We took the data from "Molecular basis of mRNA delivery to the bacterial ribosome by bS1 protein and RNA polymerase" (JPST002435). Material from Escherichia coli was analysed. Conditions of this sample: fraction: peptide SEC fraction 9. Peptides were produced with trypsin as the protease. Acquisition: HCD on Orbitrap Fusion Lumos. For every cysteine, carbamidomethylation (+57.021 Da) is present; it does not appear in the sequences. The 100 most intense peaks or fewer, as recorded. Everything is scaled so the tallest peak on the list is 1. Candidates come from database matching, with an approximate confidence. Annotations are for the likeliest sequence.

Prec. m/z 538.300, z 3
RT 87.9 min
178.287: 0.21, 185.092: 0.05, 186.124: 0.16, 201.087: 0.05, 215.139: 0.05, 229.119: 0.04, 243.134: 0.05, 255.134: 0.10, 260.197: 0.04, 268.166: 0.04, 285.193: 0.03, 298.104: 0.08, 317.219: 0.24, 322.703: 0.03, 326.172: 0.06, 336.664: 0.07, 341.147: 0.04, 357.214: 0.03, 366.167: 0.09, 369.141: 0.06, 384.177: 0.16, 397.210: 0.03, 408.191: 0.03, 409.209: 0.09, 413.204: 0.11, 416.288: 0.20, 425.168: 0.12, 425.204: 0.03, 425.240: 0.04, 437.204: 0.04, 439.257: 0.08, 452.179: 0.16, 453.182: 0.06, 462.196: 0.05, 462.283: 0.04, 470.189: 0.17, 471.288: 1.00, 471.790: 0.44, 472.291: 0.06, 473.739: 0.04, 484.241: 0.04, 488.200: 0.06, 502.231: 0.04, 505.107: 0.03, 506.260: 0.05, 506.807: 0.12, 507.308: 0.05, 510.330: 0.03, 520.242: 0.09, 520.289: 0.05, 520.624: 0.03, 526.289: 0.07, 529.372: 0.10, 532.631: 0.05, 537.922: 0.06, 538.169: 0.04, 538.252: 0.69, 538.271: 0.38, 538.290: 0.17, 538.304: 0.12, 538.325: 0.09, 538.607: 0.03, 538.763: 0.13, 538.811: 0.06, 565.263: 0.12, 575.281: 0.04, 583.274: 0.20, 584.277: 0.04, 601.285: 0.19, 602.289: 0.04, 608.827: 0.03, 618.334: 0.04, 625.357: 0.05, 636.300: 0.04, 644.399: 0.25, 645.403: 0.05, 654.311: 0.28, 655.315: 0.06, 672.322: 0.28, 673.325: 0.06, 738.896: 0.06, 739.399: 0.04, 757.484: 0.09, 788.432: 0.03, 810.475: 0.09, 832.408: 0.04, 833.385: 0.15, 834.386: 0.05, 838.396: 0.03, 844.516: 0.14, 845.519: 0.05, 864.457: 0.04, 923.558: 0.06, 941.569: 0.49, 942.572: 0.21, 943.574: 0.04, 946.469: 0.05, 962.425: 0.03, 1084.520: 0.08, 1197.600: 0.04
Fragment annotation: 260.197 is y2; 317.219 is y3; 416.288 is y4; 529.372 is y5; 644.399 is y6; 322.703 is y6^2; 757.484 is y7; 844.516 is y8; 941.569 is y9; 471.288 is y9^2; 506.807 is y10^2; 488.200 is b5; 601.285 is b6; 672.322 is b7; 1084.520 is b11; 1197.600 is b12; 923.558 is y9-H2O; 462.283 is y9-H2O^2; 298.104 is b3-H2O; 369.141 is b4-H2O; 470.189 is b5-H2O; 583.274 is b6-H2O; 654.311 is b7-H2O; 838.396 is b9-H2O; 185.092 is int. PS; 186.124 is int. GK; 201.087 is int. EA; 215.139 is int. TL; 229.119 is int. LD; 285.193 is int. VGK; 357.214 is int. ATLA; 413.204 is int. PSLD; 526.289 is int. PSLDL; 625.357 is int. PSLDLV; 471.790 is y9^2 iso1; 472.291 is y9^2 iso2; 507.308 is y10^2 iso1; 584.277 is b6-H2O iso1; 602.289 is b6 iso1; 645.403 is y6 iso1; 655.315 is b7-H2O iso1; 673.325 is b7 iso1; 845.519 is y8 iso1; 942.572 is y9 iso1; 943.574 is y9 iso2
Leading candidate: EGEATLAPSLDLVGKI 99%
Formula: C71H121N17O25 | Monoisotopic mass: 1611.8720 Da | Share of listed intensity explained: 57% | Cleavages seen: 10 of 15 | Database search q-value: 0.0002 | Protein: Alkyl hydroperoxide reductase C (ahpC, P0AE10) | Observed mass: 1611.878 Da